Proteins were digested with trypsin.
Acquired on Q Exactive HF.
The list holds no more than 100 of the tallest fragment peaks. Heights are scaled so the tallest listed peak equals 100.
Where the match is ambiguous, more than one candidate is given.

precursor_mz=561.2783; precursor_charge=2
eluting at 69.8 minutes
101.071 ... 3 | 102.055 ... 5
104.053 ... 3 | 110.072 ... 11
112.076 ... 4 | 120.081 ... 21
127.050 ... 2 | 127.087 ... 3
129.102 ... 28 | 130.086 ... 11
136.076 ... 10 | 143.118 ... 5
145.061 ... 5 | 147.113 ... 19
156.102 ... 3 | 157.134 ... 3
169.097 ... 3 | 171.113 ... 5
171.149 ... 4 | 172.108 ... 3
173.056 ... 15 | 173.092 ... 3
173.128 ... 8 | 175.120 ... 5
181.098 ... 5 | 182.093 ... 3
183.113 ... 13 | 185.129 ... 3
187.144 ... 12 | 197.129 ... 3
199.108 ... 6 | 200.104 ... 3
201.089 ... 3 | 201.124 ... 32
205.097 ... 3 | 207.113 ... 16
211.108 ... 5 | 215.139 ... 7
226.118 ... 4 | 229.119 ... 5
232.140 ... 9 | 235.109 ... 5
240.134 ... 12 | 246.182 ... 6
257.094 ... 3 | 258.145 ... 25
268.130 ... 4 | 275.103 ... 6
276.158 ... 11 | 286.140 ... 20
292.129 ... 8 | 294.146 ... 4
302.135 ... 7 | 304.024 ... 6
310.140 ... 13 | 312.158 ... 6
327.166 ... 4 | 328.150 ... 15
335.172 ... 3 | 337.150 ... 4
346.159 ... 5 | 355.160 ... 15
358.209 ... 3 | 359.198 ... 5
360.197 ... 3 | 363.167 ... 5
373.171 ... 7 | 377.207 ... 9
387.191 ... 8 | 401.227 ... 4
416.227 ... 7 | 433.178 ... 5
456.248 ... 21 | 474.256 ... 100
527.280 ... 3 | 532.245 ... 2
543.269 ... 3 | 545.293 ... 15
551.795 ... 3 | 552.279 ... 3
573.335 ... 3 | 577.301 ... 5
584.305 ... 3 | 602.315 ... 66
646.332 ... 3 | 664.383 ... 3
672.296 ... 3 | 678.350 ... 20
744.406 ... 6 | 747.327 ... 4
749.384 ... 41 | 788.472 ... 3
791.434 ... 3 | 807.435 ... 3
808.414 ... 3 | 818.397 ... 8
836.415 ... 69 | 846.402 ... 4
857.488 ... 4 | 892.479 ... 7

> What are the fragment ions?
147.113 is y1; 276.158 is y2; 377.207 is y3; 474.256 is y4; 545.293 is y5; 602.315 is y6; 749.384 is y7; 836.415 is y8; 173.056 is b2; 286.140 is b3; 373.171 is b4; 846.402 is b9; 129.102 is y1-H2O; 130.086 is y1-NH3; 456.248 is y4-H2O; 527.280 is y5-H2O; 584.305 is y6-H2O; 268.130 is b3-H2O; 355.160 is b4-H2O; 145.061 is a2; 258.145 is a3; 143.118 is internal-GL-CO; 169.097 is internal-AP; 171.113 is internal-GL; 173.128 is internal-LS-CO; 181.098 is internal-PT-H2O; 183.113 is internal-LS-H2O; 199.108 is internal-PT; 201.124 is internal-LS; 205.097 is internal-FG; 207.113 is internal-SF-CO; 226.118 is internal-GAP; 235.109 is internal-SF; 292.129 is internal-SFG; 310.140 is internal-PTE-H2O; 327.166 is internal-GAPT; 328.150 is internal-PTE; 363.167 is internal-SFGA; 102.055 is imm. E; 120.081 is imm. F

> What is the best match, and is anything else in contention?
DGLSFGAPTEK - 0.99

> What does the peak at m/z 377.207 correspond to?
m/z 377.207 is assigned as y3, that is, the last 3 residues (TEK), charge 1+.

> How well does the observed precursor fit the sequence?
Using the theoretical m/z of 561.2773, one obtains an error of +1.8 ppm.